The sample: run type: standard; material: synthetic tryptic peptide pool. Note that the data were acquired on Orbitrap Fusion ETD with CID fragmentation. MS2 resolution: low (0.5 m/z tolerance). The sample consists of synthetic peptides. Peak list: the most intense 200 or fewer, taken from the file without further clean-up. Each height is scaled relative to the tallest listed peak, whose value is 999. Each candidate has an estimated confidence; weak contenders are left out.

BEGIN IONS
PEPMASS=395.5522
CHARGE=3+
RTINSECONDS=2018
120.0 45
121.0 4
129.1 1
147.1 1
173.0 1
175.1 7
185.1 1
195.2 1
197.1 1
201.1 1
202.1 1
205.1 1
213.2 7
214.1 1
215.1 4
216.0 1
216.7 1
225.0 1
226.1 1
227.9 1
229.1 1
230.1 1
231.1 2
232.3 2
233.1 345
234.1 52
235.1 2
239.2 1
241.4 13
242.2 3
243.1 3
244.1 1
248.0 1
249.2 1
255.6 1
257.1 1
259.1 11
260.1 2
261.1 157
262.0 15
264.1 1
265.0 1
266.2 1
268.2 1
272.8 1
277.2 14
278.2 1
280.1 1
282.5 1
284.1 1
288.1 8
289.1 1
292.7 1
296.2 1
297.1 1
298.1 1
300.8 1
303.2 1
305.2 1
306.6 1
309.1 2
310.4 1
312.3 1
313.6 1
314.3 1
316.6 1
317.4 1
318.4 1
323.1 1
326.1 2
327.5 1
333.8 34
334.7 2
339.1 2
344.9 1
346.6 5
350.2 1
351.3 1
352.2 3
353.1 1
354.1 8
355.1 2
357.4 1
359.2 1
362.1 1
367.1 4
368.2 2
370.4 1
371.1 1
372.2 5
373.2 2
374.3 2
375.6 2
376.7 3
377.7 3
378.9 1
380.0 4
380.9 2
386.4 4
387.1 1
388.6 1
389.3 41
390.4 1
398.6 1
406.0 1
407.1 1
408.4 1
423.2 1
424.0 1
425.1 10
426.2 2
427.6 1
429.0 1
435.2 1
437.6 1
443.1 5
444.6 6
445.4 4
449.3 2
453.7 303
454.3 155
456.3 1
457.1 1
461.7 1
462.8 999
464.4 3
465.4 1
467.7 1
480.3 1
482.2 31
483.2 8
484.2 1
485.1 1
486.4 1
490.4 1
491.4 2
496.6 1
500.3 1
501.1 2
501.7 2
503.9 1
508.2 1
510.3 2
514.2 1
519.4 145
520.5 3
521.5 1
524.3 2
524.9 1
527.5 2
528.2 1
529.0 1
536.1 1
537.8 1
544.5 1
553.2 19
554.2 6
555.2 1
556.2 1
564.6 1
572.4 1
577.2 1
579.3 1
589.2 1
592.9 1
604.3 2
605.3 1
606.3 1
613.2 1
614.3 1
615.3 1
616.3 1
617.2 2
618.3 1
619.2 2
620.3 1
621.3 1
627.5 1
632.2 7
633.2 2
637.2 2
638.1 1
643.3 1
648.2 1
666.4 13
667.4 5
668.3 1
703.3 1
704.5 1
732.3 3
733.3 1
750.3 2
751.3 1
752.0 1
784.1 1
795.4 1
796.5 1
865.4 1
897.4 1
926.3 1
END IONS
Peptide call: FIEELAGHIR
Probability: 0.99
Elemental formula: C54H85N15O15; Matched intensity: 83%; Backbone bonds with an ion: 4 of 9; Measured neutral mass: 1183.635 Da; Residues whose order the peaks leave open: L5-A6, G7-R10
Peaks accounted for: {"233.1": "a2", "261.1": "b2", "333.8": "y6^2", "389.3": "y7-H2O^2", "453.7": "y8-H2O^2", "454.3": "y8-NH3^2", "462.8": "y8^2", "482.2": "y4", "483.2": "y4 iso1", "519.4": "y9^2"}